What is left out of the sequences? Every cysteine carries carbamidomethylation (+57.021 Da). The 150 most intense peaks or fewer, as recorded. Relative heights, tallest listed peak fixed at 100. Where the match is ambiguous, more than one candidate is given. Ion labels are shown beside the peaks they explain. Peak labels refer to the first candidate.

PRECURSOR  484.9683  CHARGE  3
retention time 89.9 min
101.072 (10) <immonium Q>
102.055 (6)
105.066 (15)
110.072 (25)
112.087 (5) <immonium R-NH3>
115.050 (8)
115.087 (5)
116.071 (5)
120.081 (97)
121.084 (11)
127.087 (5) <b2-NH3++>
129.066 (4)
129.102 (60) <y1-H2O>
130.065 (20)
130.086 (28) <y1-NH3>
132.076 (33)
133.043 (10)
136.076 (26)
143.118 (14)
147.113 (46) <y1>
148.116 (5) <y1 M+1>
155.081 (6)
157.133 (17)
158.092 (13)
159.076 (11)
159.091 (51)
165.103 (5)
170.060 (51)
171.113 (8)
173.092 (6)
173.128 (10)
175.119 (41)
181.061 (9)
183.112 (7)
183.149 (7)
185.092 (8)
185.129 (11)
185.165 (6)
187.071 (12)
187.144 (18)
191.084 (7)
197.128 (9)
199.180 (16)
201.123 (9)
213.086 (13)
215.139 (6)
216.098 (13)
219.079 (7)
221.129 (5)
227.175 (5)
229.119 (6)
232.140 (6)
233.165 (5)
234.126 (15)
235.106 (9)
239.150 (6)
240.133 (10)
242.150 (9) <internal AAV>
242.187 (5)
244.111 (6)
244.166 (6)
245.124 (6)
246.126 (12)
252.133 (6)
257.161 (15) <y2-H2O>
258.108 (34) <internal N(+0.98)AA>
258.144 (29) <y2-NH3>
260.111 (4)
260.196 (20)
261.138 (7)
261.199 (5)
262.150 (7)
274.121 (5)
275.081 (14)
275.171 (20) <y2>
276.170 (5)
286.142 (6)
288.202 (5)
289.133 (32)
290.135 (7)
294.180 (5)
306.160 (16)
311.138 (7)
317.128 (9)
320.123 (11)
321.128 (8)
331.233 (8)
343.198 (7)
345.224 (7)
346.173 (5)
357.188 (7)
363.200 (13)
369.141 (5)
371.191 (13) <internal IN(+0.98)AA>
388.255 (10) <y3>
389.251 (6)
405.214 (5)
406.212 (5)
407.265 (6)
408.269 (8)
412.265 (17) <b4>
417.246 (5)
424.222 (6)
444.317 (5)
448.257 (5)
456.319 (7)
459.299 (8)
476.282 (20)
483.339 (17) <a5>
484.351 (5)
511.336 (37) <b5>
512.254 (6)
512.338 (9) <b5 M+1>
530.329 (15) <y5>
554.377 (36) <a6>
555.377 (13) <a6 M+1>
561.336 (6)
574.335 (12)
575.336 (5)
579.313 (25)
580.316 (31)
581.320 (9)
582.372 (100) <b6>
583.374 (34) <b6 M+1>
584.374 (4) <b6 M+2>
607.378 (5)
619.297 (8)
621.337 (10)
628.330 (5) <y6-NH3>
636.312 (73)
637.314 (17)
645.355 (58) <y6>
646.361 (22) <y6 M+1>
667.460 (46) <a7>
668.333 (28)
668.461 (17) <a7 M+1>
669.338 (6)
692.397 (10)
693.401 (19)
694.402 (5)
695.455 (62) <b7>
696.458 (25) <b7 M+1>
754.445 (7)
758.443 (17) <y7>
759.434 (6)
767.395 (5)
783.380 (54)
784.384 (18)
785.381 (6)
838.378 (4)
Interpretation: RLAAVALIN(+0.98)AAIQK
Match probability: 99%
Modifications: deamidation on N9
Theoretical neutral mass: 1451.8824 Da
Matched intensity: 36%
Cleavages seen: 9 of 13
Species: Homo sapiens
Measured neutral mass: 1451.883 Da
Order not shown by the fragments: R1-A4

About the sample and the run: The sample derives from Homo sapiens. Proteolysis: trypsin. Acquired with HCD fragmentation.